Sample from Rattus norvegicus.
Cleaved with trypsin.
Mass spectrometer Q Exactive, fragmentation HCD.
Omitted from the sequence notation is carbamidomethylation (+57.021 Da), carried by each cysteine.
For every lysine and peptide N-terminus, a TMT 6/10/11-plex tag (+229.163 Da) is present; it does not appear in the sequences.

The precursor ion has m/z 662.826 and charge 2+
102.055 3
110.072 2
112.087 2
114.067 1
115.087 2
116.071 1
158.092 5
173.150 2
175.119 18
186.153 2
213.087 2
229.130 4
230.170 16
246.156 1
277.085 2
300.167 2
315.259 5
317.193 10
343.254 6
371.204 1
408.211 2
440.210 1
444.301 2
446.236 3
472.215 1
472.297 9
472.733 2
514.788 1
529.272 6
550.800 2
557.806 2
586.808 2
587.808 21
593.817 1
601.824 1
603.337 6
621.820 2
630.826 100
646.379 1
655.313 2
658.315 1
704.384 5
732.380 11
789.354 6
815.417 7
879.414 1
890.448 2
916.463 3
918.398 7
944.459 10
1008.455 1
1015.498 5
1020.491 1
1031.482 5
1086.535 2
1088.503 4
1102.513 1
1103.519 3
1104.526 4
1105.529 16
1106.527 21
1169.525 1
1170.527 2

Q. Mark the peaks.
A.
mz,ion
175.119,y1 +R
246.156,y2 +A
317.193,y3 +A
446.236,y4 +E
343.254,b1 +L
472.297,b2 +E
603.337,b3 +M
732.380,b4 +E
879.414,b5 +M[+15.9949]
1008.455,b6 +E
158.092,y1-NH3
229.130,y2-NH3
300.167,y3-NH3
529.272,y5-CH4SO
658.315,y6-CH4SO
789.354,y7-CH4SO
918.398,y8-CH4SO
815.417,b5-CH4SO
944.459,b6-CH4SO
1015.498,b7-CH4SO
1086.535,b8-CH4SO
315.259,a1
444.301,a2
704.384,a4
630.826,parent-CH4SO(2+)
102.055,immonium E
112.087,immonium R-NH3
230.170,cleaved tag

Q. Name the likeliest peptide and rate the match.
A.
1) LEMEM[+15.9949]EAAR (99%)